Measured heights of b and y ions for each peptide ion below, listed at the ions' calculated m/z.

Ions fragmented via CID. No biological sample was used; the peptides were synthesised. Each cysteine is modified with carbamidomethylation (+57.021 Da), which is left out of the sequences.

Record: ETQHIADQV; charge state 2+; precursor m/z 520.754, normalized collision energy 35
231.098	2	b2
246.145	15	y2
305.153	1	b5^2
359.156	1	b3
361.172	30	y3
398.185	20	b7^2
405.709	1	y7^2
432.209	8	y4
456.233	2	y8^2
462.215	100	b8^2
496.215	5	b4
545.293	4	y5
609.299	14	b5
680.336	39	b6
682.352	4	y6
795.363	32	b7
810.410	4	y7
911.458	1	y8
923.422	19	b8

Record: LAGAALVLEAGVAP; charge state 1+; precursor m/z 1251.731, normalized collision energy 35
497.308	1	b6
543.277	1	y6
596.377	1	b7
709.461	1	b8
838.503	2	b9
909.540	8	b10
939.551	1	y10
966.562	7	b11
1065.630	49	b12
1067.609	1	y12
1136.667	100	b13
1138.647	3	y13

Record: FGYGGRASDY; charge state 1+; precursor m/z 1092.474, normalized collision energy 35
368.160	1	b3
384.140	1	y3
425.182	1	b4
455.177	1	y4
482.203	1	b5
611.278	1	y5
638.305	5	b6
668.300	1	y6
709.342	1	b7
725.321	1	y7
796.374	3	b8
888.385	1	y8
911.401	100	b9
945.406	1	y9

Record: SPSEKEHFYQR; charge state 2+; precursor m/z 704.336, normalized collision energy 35
265.134	1	b5^2
272.124	2	b3
303.178	6	y2
375.688	3	y5^2
398.185	1	b7^2
401.167	11	b4
440.209	1	y6^2
466.241	28	y3
471.719	1	b8^2
504.257	17	y7^2
529.262	13	b5
553.251	2	b9^2
568.778	22	y8^2
612.294	100	y9^2
613.309	44	y4
617.280	3	b10^2
658.304	19	b6
660.820	29	y10^2
750.368	89	y5
795.363	14	b7
879.411	74	y6
942.432	16	b8
1007.506	35	y7
1105.495	7	b9
1136.548	17	y8
1223.580	12	y9
1233.553	9	b10
1320.633	1	y10

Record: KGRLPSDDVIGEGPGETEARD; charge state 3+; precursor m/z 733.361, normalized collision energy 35
228.158	3	b4^2
290.146	2	y2
296.140	6	y5^2
320.200	2	b6^2
342.225	5	b3
361.183	24	y3
377.714	19	b7^2
389.172	5	y7^2
435.227	29	b8^2
437.699	27	y8^2
455.309	6	b4
466.209	28	y9^2
484.762	35	b9^2
490.226	11	y4
530.731	17	y10^2
541.304	81	b10^2
552.362	8	b5
559.241	16	y11^2
569.814	27	b11^2
591.273	41	y5
615.784	37	y12^2
634.336	93	b12^2
639.394	7	b6
662.846	100	b13^2
665.318	12	y13^2
711.373	41	b14^2
720.316	19	y6
722.831	5	y14^2
739.884	1	b15^2
754.421	13	b7
777.337	19	y7
780.345	13	y15^2
804.405	31	b16^2
854.929	4	b17^2
869.448	14	b8
872.387	5	y17^2
874.390	83	y8
919.450	20	b18^2
931.412	74	y9
954.969	6	b19^2
968.516	33	b9
1033.019	2	b20^2
1035.490	72	y20^2
1060.454	18	y10
1081.600	21	b10
1117.476	63	y11
1138.621	7	b11
1230.560	9	y12
1267.664	13	b12
1324.686	14	b13
1329.628	1	y13
1444.655	2	y14

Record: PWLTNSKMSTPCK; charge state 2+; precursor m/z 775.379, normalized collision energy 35
284.139	24	b2
307.143	12	y2
362.162	6	y6^2
397.223	11	b3
404.196	47	y3
414.224	1	b7^2
426.209	52	y7^2
469.725	3	y8^2
498.271	13	b4
505.244	100	y4
577.271	10	y10^2
592.276	10	y5
612.314	6	b5
622.311	9	b11^2
633.813	24	y11^2
699.346	4	b6
702.326	28	b12^2
723.316	50	y6
726.852	44	y12^2
827.441	26	b7
851.411	19	y7
938.443	24	y8
958.482	16	b8
1045.514	26	b9
1052.486	21	y9
1146.561	47	b10
1153.534	58	y10
1243.614	4	b11
1266.618	43	y11
1403.645	10	b12